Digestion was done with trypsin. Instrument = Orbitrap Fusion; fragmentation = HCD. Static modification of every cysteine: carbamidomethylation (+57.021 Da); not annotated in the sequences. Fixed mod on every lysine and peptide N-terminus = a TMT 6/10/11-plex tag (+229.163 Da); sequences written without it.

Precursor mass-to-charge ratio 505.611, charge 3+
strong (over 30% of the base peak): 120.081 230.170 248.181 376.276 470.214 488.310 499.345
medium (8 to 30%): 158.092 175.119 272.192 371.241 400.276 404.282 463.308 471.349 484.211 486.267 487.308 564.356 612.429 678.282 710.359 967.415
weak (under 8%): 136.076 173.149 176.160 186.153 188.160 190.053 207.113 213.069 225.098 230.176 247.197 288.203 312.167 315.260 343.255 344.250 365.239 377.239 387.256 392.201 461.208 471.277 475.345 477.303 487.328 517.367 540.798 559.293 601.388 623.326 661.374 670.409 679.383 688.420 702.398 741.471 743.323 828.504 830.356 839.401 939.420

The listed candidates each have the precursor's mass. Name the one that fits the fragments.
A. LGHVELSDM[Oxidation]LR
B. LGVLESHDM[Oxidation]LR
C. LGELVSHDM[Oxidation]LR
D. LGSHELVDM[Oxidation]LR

B, sequence LGVLESHDM[Oxidation]LR. Looking at matched b and y ions, we get 5 for A, 9 for B, 7 for C and 6 for D.

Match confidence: 99%
Matched peaks: 175.119: y1, 288.203: y2, 343.255: b1, 400.276: b2, 499.345: b3, 612.429: b4, 741.471: b5, 828.504: b6, 540.798: b8(2+), 158.092: y1-NH3, 371.241: y3-CH4SO, 486.267: y4-CH4SO, 623.326: y5-CH4SO, 710.359: y6-CH4SO, 839.401: y7-CH4SO, 315.260: a1, 471.349: a3, 230.170: cleaved tag